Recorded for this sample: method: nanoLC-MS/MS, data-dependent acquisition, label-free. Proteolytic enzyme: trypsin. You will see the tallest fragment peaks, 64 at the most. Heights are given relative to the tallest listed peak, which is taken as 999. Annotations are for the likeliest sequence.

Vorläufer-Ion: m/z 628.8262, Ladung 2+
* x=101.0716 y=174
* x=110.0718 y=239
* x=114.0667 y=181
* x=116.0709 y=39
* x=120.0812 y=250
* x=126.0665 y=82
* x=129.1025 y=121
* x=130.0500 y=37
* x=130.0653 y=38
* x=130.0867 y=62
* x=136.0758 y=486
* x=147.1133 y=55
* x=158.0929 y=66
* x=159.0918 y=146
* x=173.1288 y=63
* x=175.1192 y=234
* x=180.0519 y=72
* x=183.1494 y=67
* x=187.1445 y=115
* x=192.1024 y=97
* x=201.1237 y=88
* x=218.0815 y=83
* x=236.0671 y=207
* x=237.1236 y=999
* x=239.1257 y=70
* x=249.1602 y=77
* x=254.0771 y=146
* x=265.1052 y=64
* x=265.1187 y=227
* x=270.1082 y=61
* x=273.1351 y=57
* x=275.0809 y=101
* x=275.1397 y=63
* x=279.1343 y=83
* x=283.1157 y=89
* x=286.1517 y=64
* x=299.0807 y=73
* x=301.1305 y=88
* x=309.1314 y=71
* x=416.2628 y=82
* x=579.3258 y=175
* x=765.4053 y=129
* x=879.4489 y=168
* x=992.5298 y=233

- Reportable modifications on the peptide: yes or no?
  None.

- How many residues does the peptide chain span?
  9 residues long.

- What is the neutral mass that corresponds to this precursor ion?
  Using (m/z − 1.00728) × 2, the mass is 1255.638 Da.

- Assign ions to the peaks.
    101.0716 imm. Q
  136.0758 imm. Y
  158.0929 y1-NH3
  159.0918 imm. W
  175.1192 y1
  237.1236 a2
  265.1187 b2
  273.1351 internal NW-CO
  286.1517 y2-NH3
  301.1305 internal NW
  416.2628 y3
  579.3258 y4
  765.4053 y5
  879.4489 y6
  992.5298 y7

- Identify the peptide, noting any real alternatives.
  TYLNWYLQR, 0.99